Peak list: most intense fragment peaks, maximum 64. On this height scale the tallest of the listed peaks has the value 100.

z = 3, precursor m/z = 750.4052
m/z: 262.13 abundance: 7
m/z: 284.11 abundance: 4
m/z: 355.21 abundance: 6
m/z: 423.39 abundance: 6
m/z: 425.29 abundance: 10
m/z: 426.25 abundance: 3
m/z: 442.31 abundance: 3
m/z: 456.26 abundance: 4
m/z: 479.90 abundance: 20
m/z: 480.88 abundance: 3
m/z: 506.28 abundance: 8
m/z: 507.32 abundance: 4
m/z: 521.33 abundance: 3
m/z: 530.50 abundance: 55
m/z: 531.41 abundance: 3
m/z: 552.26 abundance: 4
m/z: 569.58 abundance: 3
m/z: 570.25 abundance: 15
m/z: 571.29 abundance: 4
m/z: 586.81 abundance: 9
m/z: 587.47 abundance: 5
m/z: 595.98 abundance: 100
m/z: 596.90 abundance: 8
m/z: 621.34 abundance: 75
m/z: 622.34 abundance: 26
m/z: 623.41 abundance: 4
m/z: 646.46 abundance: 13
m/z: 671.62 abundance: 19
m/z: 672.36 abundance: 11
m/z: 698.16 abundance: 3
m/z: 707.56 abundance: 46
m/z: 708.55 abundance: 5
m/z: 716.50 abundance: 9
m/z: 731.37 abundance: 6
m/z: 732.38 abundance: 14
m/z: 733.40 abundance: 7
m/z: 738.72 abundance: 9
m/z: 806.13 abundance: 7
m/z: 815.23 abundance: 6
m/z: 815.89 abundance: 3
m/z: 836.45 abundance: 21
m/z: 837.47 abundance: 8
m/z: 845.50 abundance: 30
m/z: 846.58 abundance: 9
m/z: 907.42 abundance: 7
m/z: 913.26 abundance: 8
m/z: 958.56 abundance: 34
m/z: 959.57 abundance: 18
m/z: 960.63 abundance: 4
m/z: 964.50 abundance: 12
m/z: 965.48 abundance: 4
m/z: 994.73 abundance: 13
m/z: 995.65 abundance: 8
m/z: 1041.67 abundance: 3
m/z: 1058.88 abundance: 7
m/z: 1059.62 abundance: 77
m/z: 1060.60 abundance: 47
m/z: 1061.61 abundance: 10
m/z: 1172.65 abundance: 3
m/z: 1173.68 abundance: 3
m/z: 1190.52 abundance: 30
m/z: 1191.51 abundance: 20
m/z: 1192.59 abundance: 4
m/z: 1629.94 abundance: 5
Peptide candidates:
  [TMT6plex]-YLPLEITPEGASQPVYSR [99%]
Modifications: a TMT 6/10/11-plex tag on the N-terminus
Monoisotopic mass: 2248.1942 Da
Share of listed intensity explained: 81%
Backbone bonds with an ion: 10 of 17
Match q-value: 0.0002
Protein: Peptidyl-prolyl cis-trans isomerase (Synpcc7942_0653, Q31QI4)
Residues: 140-157
Taxon: Synechococcus elongatus
Measured neutral mass: 2248.194 Da
Residues the ladder does not order: Y1-L4, P8-E9, S12-Q13, P14-V15, S17-R18
Interpreted peaks:
m/z: 262.13 abundance: 7 label: y2
m/z: 284.11 abundance: 4 label: n/a
m/z: 355.21 abundance: 6 label: n/a
m/z: 423.39 abundance: 6 label: n/a
m/z: 425.29 abundance: 10 label: y3
m/z: 426.25 abundance: 3 label: y3 13C
m/z: 442.31 abundance: 3 label: n/a
m/z: 456.26 abundance: 4 label: n/a
m/z: 479.90 abundance: 20 label: b6^2+
m/z: 480.88 abundance: 3 label: n/a
m/z: 506.28 abundance: 8 label: n/a
m/z: 507.32 abundance: 4 label: n/a
m/z: 521.33 abundance: 3 label: n/a
m/z: 530.50 abundance: 55 label: b7^2+
m/z: 531.41 abundance: 3 label: n/a
m/z: 552.26 abundance: 4 label: n/a
m/z: 569.58 abundance: 3 label: n/a
m/z: 570.25 abundance: 15 label: n/a
m/z: 571.29 abundance: 4 label: n/a
m/z: 586.81 abundance: 9 label: y11-H2O^2+
m/z: 587.47 abundance: 5 label: n/a
m/z: 595.98 abundance: 100 label: y11^2+
m/z: 596.90 abundance: 8 label: n/a
m/z: 621.34 abundance: 75 label: y5
m/z: 622.34 abundance: 26 label: y5 13C
m/z: 623.41 abundance: 4 label: n/a
m/z: 646.46 abundance: 13 label: y12^2+
m/z: 671.62 abundance: 19 label: n/a
m/z: 672.36 abundance: 11 label: b10^2+
m/z: 698.16 abundance: 3 label: n/a
m/z: 707.56 abundance: 46 label: b11^2+
m/z: 708.55 abundance: 5 label: n/a
m/z: 716.50 abundance: 9 label: b4
m/z: 731.37 abundance: 6 label: y6-H2O
m/z: 732.38 abundance: 14 label: y6-NH3
m/z: 733.40 abundance: 7 label: y6-NH3 13C
m/z: 738.72 abundance: 9 label: n/a
m/z: 806.13 abundance: 7 label: b13-H2O^2+
m/z: 815.23 abundance: 6 label: n/a
m/z: 815.89 abundance: 3 label: n/a
m/z: 836.45 abundance: 21 label: y7
m/z: 837.47 abundance: 8 label: y7 13C
m/z: 845.50 abundance: 30 label: b5
m/z: 846.58 abundance: 9 label: b5 13C
m/z: 907.42 abundance: 7 label: y8
m/z: 913.26 abundance: 8 label: n/a
m/z: 958.56 abundance: 34 label: b6
m/z: 959.57 abundance: 18 label: b6 13C
m/z: 960.63 abundance: 4 label: n/a
m/z: 964.50 abundance: 12 label: y9
m/z: 965.48 abundance: 4 label: y9 13C
m/z: 994.73 abundance: 13 label: b16^2+
m/z: 995.65 abundance: 8 label: n/a
m/z: 1041.67 abundance: 3 label: b7-H2O
m/z: 1058.88 abundance: 7 label: n/a
m/z: 1059.62 abundance: 77 label: b7
m/z: 1060.60 abundance: 47 label: b7 13C
m/z: 1061.61 abundance: 10 label: n/a
m/z: 1172.65 abundance: 3 label: y11-H2O
m/z: 1173.68 abundance: 3 label: n/a
m/z: 1190.52 abundance: 30 label: y11
m/z: 1191.51 abundance: 20 label: y11 13C
m/z: 1192.59 abundance: 4 label: n/a
m/z: 1629.94 abundance: 5 label: n/a

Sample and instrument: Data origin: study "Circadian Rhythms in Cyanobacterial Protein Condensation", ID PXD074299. Organism(s): Synechococcus elongatus PCC 7942 = FACHB-805. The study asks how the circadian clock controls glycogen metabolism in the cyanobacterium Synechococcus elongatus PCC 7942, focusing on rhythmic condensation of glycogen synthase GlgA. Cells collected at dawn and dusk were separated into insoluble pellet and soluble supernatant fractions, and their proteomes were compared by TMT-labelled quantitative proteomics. Conditions of this sample: strain: PCC 7942; time: dawn; extract: soluble supernatant fraction. Proteolysis was carried out with trypsin. Fragmentation: CID; instrument: Orbitrap Fusion Lumos. Fragment masses are of low resolution, good to about 0.5 m/z.